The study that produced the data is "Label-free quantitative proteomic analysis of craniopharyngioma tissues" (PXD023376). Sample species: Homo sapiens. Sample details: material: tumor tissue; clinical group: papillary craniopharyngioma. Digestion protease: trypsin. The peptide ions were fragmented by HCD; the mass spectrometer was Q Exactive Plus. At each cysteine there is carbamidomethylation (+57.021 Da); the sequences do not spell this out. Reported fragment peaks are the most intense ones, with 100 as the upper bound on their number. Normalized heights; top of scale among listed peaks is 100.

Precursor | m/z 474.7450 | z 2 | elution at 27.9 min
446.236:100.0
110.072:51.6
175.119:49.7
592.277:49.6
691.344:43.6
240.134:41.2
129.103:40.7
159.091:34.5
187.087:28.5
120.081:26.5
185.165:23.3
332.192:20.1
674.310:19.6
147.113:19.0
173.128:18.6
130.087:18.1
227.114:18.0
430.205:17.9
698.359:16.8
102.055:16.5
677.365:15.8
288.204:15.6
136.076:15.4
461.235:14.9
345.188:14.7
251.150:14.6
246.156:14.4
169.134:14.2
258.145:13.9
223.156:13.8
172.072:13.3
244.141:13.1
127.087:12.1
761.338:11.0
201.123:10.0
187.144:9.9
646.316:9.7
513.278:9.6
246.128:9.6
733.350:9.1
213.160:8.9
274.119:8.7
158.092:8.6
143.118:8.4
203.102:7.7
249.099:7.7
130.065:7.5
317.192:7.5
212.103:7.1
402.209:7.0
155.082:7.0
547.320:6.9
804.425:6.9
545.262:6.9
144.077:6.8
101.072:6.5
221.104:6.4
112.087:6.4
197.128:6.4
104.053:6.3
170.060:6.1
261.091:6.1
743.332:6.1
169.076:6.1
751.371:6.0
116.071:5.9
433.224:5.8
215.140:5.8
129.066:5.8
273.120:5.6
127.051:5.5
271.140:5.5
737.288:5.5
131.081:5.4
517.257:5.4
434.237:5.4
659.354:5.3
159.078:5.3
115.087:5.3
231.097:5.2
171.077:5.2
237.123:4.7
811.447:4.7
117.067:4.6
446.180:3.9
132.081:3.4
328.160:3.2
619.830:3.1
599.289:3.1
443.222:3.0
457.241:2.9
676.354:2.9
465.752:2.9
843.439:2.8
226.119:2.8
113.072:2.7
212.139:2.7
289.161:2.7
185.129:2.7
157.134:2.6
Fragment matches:
147.113 → y1 +K
332.192 → y3 +GQ
461.235 → y4 +E
592.277 → y5 +M
691.344 → y6 +V
804.425 → y7 +L
446.236 → y8(2+) +S
258.145 → b3 +GSL
674.310 → b7
129.103 → y1-18
130.087 → y1-17
443.222 → y4-18
127.051 → b2-18
240.134 → b3-18
599.289 → b6-18
117.067 → a2
101.072 → imm. Q
102.055 → imm. E
104.053 → imm. M
Call: GSLVMEGQK [very high, 99%]
Modified residues: none | Monoisotopic mass: 947.4746 Da | Mass error: +0.9 ppm | Backbone bonds with an ion: 8 of 8 | Taxon: Homo sapiens